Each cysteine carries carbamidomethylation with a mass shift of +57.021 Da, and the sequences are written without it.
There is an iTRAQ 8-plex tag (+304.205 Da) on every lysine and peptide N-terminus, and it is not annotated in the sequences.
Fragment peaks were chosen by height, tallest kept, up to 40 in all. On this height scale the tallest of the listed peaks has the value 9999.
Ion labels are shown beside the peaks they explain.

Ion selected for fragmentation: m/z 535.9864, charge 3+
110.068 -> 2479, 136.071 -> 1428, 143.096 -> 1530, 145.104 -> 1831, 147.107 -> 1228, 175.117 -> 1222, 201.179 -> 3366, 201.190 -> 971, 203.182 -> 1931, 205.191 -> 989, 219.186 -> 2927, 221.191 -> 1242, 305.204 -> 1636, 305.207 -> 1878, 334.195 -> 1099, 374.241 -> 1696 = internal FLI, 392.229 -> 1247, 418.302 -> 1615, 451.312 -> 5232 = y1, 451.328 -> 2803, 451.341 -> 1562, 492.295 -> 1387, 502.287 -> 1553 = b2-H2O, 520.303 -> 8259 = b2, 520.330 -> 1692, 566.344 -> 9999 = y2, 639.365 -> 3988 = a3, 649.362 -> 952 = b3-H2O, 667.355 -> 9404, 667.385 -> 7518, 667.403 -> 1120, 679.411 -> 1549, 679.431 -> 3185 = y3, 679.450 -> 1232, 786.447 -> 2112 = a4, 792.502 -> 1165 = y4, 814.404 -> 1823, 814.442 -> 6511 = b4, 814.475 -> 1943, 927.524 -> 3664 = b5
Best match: SQFFLIDK (0.99)
Modifications: only the fixed ones
Formula: C62[13C]14H120N16[15N]2O19
Monoisotopic mass: 1604.9388 Da
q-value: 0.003
Precursor neutral mass: 1604.937 Da
Order taken from the database: S1-Q2

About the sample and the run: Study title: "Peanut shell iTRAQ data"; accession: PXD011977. The origin of the sample is Arachis hypogaea. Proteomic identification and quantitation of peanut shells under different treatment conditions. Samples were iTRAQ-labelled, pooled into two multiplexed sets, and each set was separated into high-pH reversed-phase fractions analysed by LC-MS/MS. Sample details: run type: fraction series; material: shell; extract: high-pH reversed-phase peptide fraction; itraq channels: mixed treatment conditions. The peptides result from digestion with trypsin. The instrument in this experiment was TripleTOF 5600.